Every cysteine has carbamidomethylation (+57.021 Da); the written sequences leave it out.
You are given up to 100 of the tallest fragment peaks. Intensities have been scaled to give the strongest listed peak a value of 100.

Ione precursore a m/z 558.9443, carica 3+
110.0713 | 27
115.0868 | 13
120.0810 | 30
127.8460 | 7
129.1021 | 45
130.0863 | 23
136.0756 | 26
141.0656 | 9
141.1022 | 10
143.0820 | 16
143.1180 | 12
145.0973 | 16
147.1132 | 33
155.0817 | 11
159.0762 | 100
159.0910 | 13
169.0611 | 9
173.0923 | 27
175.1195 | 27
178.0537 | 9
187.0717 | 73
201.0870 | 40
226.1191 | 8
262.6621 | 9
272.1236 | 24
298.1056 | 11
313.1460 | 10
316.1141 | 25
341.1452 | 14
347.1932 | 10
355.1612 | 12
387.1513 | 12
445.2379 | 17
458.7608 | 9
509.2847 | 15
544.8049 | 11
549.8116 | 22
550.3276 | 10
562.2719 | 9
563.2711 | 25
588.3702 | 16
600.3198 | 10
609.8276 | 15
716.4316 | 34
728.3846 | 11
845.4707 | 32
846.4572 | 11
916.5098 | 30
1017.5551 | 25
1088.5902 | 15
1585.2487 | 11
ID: DAEAAEATAEGALKAEK (confidence 0.99)
Mods: none | Mass error: +0.2 ppm | Backbone bonds with an ion: 11 of 16 | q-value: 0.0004 | Neutral mass: 1673.811 Da
Explained peaks: 115.0868: int AA-CO, 129.1021: y1-H2O, 130.0863: y1-NH3, 143.0820: int AA, 145.0973: int AT-CO, 147.1132: y1, 155.0817: int AT-H2O, 159.0762: a2, 169.0611: b2-H2O, 173.0923: int AT, 187.0717: b2, 201.0870: int AE, 272.1236: int AEA, 298.1056: b3-H2O, 316.1141: b3, 347.1932: y3, 387.1513: b4, 458.7608: y9^2, 509.2847: y10^2, 544.8049: y11^2, 588.3702: y5, 600.3198: y12-H2O^2, 716.4316: y7, 845.4707: y8, 916.5098: y9, 1017.5551: y10, 1088.5902: y11

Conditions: Protease: trypsin. Frag. method: HCD.